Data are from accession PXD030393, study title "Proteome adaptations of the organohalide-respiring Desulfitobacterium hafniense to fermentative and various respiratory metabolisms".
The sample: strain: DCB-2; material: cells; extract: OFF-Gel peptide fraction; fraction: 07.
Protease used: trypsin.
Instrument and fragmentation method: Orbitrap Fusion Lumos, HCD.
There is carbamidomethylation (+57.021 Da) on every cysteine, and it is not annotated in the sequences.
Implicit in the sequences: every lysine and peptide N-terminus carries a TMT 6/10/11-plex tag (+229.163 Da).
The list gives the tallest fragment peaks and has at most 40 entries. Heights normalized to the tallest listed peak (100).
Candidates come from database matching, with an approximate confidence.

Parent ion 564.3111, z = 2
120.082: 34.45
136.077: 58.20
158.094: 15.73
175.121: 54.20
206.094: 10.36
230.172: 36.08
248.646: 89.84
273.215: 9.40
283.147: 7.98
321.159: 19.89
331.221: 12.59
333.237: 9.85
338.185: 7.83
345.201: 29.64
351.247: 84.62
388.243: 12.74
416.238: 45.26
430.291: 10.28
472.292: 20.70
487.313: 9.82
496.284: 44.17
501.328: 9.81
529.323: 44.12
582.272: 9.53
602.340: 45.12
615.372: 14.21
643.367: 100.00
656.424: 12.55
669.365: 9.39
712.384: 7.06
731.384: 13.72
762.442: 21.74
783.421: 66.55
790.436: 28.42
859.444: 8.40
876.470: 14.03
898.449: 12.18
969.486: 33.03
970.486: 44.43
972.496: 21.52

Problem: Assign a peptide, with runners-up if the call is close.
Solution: DALNFYR
Est. probability: 99%
Competing matches: none found

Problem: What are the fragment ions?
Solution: 175.121 -> y(1) +R | 338.185 -> y(2) +Y | 712.384 -> y(5) +LNF | 783.421 -> y(6) +A | 345.201 -> b(1) +D | 416.238 -> b(2) +A | 529.323 -> b(3) +L | 643.367 -> b(4) +N | 790.436 -> b(5) +F | 158.094 -> y(1)-NH3 | 321.159 -> y(2)-NH3 | 582.272 -> y(4)-NH3 | 388.243 -> a(2) | 501.328 -> a(3) | 615.372 -> a(4) | 762.442 -> a(5) | 120.082 -> imm. F | 136.077 -> imm. Y | 230.172 -> cleaved tag